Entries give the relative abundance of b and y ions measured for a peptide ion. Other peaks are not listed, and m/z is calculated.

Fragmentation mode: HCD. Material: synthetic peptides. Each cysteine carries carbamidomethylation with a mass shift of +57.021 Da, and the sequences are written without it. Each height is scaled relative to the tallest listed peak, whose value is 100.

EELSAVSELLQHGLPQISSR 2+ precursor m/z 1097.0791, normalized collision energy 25
175.119 6 y1
262.151 5 y2
349.183 21 y3
462.267 10 y4
530.246 3 b5
629.314 14 b6
687.378 100 y6
782.926 13 y14 2+
800.462 11 y7
832.460 5 y15 2+
845.389 4 b8
857.484 59 y8
911.495 13 y17 2+
958.473 11 b9
968.037 15 y18 2+
994.543 62 y9
1071.557 5 b10
1122.601 39 y10
1199.615 4 b11
1235.686 18 y11
1336.674 21 b12
1393.696 5 b13
1477.812 4 y13
1506.780 54 b14
1564.844 25 y14
1663.913 4 y15

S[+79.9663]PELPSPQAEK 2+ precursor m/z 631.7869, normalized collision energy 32
147.113 15 y1
265.058 16 b2
276.155 4 y2
347.193 6 y3
378.698 8 y7 2+
394.101 32 b3
435.240 3 y8 2+
507.185 4 b4
548.288 5 y10 2+
572.304 35 y5
659.336 8 y6
756.389 100 y7
869.473 56 y8
998.515 6 y9

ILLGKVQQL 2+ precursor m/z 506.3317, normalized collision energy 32
132.102 13 y1
227.175 57 b2
260.160 9 y2
340.259 1 b3
388.219 10 y3
487.287 3 y4
615.382 7 y5
624.444 3 b6
672.404 46 y6
752.503 4 b7
785.488 100 y7
880.561 3 b8
898.572 21 y8

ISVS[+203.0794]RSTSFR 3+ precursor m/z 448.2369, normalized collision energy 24
175.119 5 y1
201.123 15 b2
510.267 2 y4
522.259 11 y7 2+
571.794 71 y8 2+
597.299 3 y5
615.310 100 y9 2+

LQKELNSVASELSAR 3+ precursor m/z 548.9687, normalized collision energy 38
175.119 14 y1
242.150 12 b2
246.156 5 y2
333.188 17 y3
367.196 1 y7 2+
370.245 1 b3
407.227 3 b7 2+
416.730 1 y8 2+
446.272 38 y4
499.287 6 b4
575.315 18 y5
612.372 4 b5
662.347 57 y6
702.378 2 y13 2+
726.414 3 b6
733.384 100 y7
813.446 8 b7
832.452 7 y8
919.484 5 y9
1033.527 2 y10
1146.611 2 y11

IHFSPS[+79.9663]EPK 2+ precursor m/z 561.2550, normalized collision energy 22
147.113 3 y1
244.166 26 y2
251.150 100 b2
373.208 2 y3
398.219 27 b3
485.251 9 b4
504.713 24 y8 2+
540.207 2 y4
637.259 3 y5
724.291 12 y6
871.360 56 y7
878.344 5 b7

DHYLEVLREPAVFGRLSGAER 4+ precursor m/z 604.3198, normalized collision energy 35
175.119 21 y1
253.093 66 b2
416.156 16 b3
420.567 1 y12 3+
423.233 2 y8 2+
432.220 2 y4
496.767 2 y9 2+
513.772 2 b8 2+
515.615 1 y14 3+
519.252 3 y5
529.241 2 b4
546.301 2 y10 2+
553.309 2 y15 3+
581.820 2 y11 2+
586.332 14 y16 3+
629.346 17 y17 3+
630.346 19 y12 2+
632.336 5 y6
658.283 2 b5
667.041 52 y18 3+
694.868 4 y13 2+
721.395 100 y19 3+

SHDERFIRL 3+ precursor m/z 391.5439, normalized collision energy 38
132.102 13 y1
225.098 84 b2
288.203 62 y2
340.125 22 b3
352.732 18 y5 2+
401.287 31 y3
417.253 100 y6 2+
474.767 51 y7 2+
543.296 7 y8 2+
548.355 64 y4